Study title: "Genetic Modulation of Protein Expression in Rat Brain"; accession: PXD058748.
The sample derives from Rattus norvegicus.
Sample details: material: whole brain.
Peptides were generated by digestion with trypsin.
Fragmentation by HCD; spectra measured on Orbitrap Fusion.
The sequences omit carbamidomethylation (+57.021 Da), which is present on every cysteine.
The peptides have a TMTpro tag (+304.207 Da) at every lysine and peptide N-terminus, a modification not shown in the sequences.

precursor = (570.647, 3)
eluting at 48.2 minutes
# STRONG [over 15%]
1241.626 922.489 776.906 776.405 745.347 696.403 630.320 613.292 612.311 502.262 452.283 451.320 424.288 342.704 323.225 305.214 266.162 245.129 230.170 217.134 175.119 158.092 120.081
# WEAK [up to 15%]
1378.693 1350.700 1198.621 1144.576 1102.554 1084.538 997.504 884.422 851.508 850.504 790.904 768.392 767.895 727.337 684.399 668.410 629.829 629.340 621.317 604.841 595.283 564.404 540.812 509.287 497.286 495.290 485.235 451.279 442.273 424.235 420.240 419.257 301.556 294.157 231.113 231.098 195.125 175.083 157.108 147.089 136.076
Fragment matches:
- y1 +R, 175.119
- y4 +PTE, 502.262
- y5 +Q, 630.320
- y6 +D, 745.347
- y10 2+, 629.829
- b1 +F, 452.283
- b3 +PF, 696.403
- b6 2+ +IRD, 540.812
- b7 2+ +Q, 604.841
- y1-H2O, 157.108
- y1-NH3, 158.092
- y4-NH3, 485.235
- y5-H2O, 612.311
- y5-NH3, 613.292
- y6-H2O, 727.337
- y7-NH3, 884.422
- y8-NH3, 997.504
- y9-NH3, 1144.576
- y10-NH3, 1241.626
- y10-NH3 2+, 621.317
- a1, 424.288
- a3, 668.410
- internal PF-CO, 217.134
- internal TE, 231.098
- internal PF, 245.129
- internal PFIRD, 629.340
- immonium F, 120.081
- tag ion, 305.214
First choice: FPFIRDQPTER
ID confidence: 99%
Modified residues: only the fixed ones; Molecular formula: C72[13C]7H121N19[15N]2O21; Intensity explained: 58%; Cleavages seen: 6 of 10; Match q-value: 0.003; Organism: Rattus norvegicus